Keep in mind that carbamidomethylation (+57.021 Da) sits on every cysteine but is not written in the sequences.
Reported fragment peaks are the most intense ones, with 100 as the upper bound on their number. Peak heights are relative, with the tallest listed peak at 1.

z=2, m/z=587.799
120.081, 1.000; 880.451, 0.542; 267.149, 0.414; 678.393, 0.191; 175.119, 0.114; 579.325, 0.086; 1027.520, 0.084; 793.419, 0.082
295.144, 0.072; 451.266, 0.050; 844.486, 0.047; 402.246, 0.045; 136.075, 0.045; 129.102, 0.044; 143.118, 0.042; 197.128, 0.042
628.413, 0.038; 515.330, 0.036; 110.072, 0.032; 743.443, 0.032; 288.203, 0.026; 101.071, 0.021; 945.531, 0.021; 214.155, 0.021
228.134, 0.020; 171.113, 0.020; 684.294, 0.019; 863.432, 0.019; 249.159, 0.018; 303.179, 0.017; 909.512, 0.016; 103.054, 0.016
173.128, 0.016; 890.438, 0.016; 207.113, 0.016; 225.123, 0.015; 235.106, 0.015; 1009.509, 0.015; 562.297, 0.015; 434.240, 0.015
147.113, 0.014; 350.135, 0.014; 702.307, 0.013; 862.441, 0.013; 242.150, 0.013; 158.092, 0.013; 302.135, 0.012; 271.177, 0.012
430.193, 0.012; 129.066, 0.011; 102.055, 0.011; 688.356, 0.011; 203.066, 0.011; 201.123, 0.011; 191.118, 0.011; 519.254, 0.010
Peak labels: 101.071 [immonium Q]; 120.081 [immonium F]; 136.075 [immonium Y]; 158.092 [y1-NH3]; 175.119 [y1]; 203.066 [internal-SD]; 207.113 [internal-FS-CO]; 228.134 [internal-VQ]; 235.106 [internal-FS]; 267.149 [a2]; 271.177 [y2-NH3]; 288.203 [y2]; 295.144 [b2]; 302.135 [internal-SDV]; 350.135 [internal-FSD]; 430.193 [internal-SDVQ]; 434.240 [y3-NH3]; 451.266 [y3]; 562.297 [y4-NH3]; 579.325 [y4]; 678.393 [y5]; 793.419 [y6]; 862.441 [y7-H2O]; 863.432 [y7-NH3]; 880.451 [y7]; 1009.509 [y8-H2O]; 1027.520 [y8]
What it could be: {"FFSDVQYLR": "confident"}
Monoisotopic mass: 1173.5819 Da
From protein: Probable E3 ubiquitin-protein ligase MARCHF10 (MARCHF10, Q8NA82)
Protein's organism: Homo sapiens
Precursor neutral mass: 1173.583 Da
Residues whose order the peaks leave open: none

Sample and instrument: The sample was taken from Homo sapiens. Digest: trypsin. The experiment used HCD for fragmentation.